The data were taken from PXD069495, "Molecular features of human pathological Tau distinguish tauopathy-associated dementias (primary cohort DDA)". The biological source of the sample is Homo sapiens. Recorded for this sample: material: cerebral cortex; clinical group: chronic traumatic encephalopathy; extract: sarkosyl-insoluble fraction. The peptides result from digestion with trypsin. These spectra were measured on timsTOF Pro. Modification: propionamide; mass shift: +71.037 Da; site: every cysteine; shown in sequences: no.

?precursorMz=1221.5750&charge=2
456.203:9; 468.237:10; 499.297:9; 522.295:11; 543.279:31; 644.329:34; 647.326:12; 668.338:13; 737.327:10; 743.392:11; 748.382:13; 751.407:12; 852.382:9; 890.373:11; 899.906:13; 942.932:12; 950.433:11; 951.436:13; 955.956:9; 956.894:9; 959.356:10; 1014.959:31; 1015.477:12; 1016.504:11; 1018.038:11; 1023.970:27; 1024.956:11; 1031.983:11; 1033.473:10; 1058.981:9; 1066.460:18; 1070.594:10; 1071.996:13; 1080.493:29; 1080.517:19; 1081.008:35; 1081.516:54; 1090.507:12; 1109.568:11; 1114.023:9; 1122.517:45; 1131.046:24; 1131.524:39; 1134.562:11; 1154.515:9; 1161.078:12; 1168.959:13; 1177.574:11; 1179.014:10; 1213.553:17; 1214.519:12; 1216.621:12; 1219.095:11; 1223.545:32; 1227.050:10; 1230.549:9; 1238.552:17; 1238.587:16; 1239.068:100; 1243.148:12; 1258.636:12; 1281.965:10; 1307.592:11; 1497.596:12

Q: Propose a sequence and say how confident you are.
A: QELEQHSVDTASTSDAVTFITY [confident]

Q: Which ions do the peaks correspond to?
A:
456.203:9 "none"; 468.237:10 "none"; 499.297:9 "none"; 522.295:11 "none"; 543.279:31 "y4"; 644.329:34 "y5"; 647.326:12 "none"; 668.338:13 "none"; 737.327:10 "none"; 743.392:11 "y6"; 748.382:13 "none"; 751.407:12 "none"; 852.382:9 "b7"; 890.373:11 "none"; 899.906:13 "b17 2+"; 942.932:12 "none"; 950.433:11 "b18 2+"; 951.436:13 "b8"; 955.956:9 "none"; 956.894:9 "none"; 959.356:10 "none"; 1014.959:31 "b19-H2O 2+"; 1015.477:12 "none"; 1016.504:11 "y9"; 1018.038:11 "none"; 1023.970:27 "b19 2+"; 1024.956:11 "none"; 1031.983:11 "none"; 1033.473:10 "none"; 1058.981:9 "none"; 1066.460:18 "b9"; 1070.594:10 "none"; 1071.996:13 "b20-NH3 2+"; 1080.493:29 "none"; 1080.517:19 "b20 2+"; 1081.008:35 "none"; 1081.516:54 "none"; 1090.507:12 "none"; 1109.568:11 "none"; 1114.023:9 "none"; 1122.517:45 "b21-NH3 2+"; 1131.046:24 "b21 2+"; 1131.524:39 "none"; 1134.562:11 "none"; 1154.515:9 "none"; 1161.078:12 "none"; 1168.959:13 "none"; 1177.574:11 "none"; 1179.014:10 "none"; 1213.553:17 "none"; 1214.519:12 "none"; 1216.621:12 "none"; 1219.095:11 "none"; 1223.545:32 "none"; 1227.050:10 "none"; 1230.549:9 "none"; 1238.552:17 "b11"; 1238.587:16 "none"; 1239.068:100 "none"; 1243.148:12 "none"; 1258.636:12 "none"; 1281.965:10 "none"; 1307.592:11 "b12-H2O"; 1497.596:12 "none"

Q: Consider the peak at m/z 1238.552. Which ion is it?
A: The ion observed at m/z 1238.552 is b11. It represents the first 11 residues (QELEQHSVDTA), charge 1+.